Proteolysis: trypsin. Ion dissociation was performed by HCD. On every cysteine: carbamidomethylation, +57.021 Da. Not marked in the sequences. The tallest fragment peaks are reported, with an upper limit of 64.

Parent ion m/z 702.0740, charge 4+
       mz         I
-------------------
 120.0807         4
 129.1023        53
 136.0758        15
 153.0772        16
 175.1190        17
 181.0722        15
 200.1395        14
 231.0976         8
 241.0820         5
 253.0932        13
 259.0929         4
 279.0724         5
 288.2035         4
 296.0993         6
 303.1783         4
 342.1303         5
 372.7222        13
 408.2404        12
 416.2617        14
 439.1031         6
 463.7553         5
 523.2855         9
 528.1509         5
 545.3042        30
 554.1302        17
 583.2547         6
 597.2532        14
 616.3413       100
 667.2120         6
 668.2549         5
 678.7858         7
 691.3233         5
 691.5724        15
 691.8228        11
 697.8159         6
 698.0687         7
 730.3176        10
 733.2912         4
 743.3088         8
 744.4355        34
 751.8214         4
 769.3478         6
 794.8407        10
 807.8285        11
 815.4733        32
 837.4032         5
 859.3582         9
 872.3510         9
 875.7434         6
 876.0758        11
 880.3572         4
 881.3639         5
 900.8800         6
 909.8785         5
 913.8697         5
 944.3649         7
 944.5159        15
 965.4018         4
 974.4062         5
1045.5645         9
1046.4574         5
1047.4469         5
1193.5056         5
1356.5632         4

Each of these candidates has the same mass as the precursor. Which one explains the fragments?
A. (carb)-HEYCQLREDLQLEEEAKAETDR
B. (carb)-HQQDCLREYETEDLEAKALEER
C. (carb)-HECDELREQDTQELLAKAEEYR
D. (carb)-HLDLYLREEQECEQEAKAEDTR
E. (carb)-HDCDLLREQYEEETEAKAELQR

Option E: (carb)-HDCDLLREQYEEETEAKAELQR.

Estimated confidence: almost certain
Annotation:
y_1: 175.1190
y_2: 303.1783
y_3: 416.2617
y_4: 545.3042
y_5: 616.3413
y_6: 744.4355
y_6++: 372.7222
y_7: 815.4733
y_7++: 408.2404
y_8: 944.5159
y_9: 1045.5645
y_9++: 523.2855
y_20+++: 837.4032
y_21+++: 875.7434
b_1: 181.0722
b_2: 296.0993
b_11++: 751.8214
y_8-H2O++: 463.7553
b_9-NH3: 1193.5056
b_9-NH3++: 597.2532
b_10-NH3: 1356.5632
b_10-NH3++: 678.7858
b_11-NH3++: 743.3088
b_12-NH3++: 807.8285
b_13-NH3++: 872.3510
a_1: 153.0772
parent-NH3++++: 697.8159
int(AK): 200.1395
int(ET): 231.0976
int(EE-H2O): 241.0820
int(EE): 259.0929
immonium Y: 136.0758
parent-NH3++++ M+1: 698.0687
y_21+++ M+1: 876.0758